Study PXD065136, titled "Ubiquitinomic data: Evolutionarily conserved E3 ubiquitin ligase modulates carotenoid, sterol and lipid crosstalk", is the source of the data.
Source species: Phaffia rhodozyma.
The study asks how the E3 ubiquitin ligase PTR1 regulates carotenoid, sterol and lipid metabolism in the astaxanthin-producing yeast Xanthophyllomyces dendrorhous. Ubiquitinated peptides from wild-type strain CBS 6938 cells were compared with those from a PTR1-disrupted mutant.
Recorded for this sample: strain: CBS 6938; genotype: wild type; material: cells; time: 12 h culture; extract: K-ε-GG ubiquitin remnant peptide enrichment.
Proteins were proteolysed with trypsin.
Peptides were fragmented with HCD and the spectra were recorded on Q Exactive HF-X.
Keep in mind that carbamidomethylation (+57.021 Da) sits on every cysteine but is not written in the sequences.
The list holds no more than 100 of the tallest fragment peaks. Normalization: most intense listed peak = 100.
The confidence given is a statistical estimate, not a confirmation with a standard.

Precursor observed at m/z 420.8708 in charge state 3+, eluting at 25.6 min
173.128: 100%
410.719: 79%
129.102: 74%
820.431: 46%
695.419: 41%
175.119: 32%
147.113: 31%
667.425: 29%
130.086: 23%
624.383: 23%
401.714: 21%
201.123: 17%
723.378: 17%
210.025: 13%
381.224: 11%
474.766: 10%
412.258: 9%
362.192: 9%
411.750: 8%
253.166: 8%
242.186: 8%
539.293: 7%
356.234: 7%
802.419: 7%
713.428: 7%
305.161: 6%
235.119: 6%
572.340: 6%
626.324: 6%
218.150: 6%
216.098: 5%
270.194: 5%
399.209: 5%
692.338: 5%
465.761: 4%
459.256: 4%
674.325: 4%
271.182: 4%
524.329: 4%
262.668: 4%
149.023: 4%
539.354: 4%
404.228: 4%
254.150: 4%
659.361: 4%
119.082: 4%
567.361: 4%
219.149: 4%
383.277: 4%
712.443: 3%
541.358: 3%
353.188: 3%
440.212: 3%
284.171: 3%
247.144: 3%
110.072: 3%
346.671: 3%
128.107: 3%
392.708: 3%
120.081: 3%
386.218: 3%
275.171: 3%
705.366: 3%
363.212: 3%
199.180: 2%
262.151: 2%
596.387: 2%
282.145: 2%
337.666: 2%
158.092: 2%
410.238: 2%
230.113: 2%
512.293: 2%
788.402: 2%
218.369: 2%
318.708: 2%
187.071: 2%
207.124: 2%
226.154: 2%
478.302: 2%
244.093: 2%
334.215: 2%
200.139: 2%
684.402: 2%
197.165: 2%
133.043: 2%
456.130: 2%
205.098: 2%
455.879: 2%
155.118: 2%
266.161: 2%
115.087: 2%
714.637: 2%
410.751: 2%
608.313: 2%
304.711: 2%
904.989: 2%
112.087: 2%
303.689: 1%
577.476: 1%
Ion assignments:
110.072,H immonium
112.087,R-NH3 immonium
120.081,F immonium
158.092,y1-NH3+
175.119,y1+
230.113,b2+
262.151,y2+
399.209,y3+
512.293,y4+
659.361,y5+
788.402,y6+
Putative IDs:
1. TQNEEFIHSR	0.90
Modifications: none
Formula: C53H81N17O19
Monoisotopic mass: 1259.5895 Da
Precursor mass error: +0.9 ppm
Cleavages seen: 7 of 9
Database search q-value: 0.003
Source protein: Predicted signal transduction protein (A0A0F7SEY5)
Protein positions: 666-675
Organism: Phaffia rhodozyma
Precursor neutral mass: 1259.591 Da
Residues whose order the peaks leave open: T1-Q2, N3-E4
Looks chimeric with: LRLPSGAK [z=2] - y1+ 147.113, y2+ 218.150, b2+ 270.194, y3+ 275.171, b3+ 383.277, y5+ 459.256, b5+ 567.361, y6+ 572.340, b6+ 624.383, b7+ 695.419